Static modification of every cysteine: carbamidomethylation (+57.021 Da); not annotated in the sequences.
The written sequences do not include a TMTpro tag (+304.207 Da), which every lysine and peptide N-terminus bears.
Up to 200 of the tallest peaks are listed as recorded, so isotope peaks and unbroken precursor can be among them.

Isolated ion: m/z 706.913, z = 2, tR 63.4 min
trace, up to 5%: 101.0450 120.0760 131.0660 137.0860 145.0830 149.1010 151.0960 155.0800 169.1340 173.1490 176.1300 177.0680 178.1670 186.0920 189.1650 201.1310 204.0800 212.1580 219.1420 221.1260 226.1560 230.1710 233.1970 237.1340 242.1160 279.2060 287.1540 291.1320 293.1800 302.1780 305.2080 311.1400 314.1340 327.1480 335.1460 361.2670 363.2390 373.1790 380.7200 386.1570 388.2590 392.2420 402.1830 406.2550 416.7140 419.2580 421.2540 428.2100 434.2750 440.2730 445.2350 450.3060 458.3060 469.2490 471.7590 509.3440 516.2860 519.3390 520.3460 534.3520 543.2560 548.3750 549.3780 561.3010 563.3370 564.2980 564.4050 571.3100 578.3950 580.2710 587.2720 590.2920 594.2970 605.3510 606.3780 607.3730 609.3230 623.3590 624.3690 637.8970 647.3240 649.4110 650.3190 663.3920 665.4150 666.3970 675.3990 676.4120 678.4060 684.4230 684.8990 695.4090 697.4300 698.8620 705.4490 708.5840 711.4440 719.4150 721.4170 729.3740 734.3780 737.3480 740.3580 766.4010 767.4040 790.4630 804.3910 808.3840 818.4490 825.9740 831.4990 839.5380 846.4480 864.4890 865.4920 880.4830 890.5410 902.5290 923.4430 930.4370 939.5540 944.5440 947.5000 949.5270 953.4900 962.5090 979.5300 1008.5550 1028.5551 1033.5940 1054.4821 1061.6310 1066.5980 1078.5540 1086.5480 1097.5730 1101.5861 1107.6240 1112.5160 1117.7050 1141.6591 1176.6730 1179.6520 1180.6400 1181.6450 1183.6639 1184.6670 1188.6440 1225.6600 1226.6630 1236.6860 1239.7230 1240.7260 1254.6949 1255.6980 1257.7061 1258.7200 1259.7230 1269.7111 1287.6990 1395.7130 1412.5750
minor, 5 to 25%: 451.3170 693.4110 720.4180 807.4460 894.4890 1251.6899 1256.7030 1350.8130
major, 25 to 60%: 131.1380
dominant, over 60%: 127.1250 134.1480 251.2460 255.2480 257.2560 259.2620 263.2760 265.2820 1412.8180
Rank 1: TISSPGDK [strong, 90%]
Chemical formula: C49[13C]14H107N11[15N]4O20
Backbone bonds with an ion: 6 of 7
Residues whose order the peaks leave open: G6-D7
Fragment assignments: 451.3170 y1, 623.3590 y3, 720.4180 y4, 807.4460 y5, 894.4890 y6, 406.2550 b1, 519.3390 b2, 606.3780 b3, 693.4110 b4, 790.4630 b5, 962.5090 b7, 605.3510 y3-H2O, 675.3990 b4-H2O, 665.4150 a4, 1412.8180 parent, 127.1250 reporter ion, 131.1380 reporter ion, 134.1480 reporter ion, 520.3460 b2 isotope, 721.4170 y4 isotope

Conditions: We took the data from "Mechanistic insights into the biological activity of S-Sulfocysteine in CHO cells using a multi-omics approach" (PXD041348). In terms of species, the sample is from Cricetulus griseus. Conditions of this sample: run type: fraction series; strain: CHO-K1 GS; material: cells; extract: tryptic peptides, high pH reversed-phase fraction; fraction: fraction 3. The protease here was trypsin. The spectra were recorded on timsTOF Pro.